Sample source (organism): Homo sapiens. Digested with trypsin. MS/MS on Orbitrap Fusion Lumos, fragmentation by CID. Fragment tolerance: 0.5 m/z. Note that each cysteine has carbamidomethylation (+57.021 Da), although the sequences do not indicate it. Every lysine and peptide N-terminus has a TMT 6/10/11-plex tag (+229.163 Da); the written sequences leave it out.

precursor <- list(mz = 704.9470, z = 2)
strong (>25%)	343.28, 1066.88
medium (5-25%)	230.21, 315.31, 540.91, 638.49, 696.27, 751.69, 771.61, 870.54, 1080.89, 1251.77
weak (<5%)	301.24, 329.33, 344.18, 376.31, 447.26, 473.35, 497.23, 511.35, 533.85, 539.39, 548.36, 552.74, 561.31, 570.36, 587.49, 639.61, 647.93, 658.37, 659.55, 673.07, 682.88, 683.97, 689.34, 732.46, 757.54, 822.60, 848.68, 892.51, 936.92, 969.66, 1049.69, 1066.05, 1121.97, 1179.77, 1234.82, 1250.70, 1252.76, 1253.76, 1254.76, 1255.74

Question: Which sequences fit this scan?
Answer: LPVVLANGQIR
Certainty: 0.99

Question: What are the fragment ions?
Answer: 315.31 a1; 343.28 b1; 473.35 y4; 539.39 b3; 587.49 y5; 638.49 b4; 639.61 b4+i; 658.37 y6; 659.55 y6+i; 751.69 b5; 771.61 y7; 822.60 b6; 870.54 y8; 1049.69 y10-NH3; 1066.88 y10; 1234.82 b10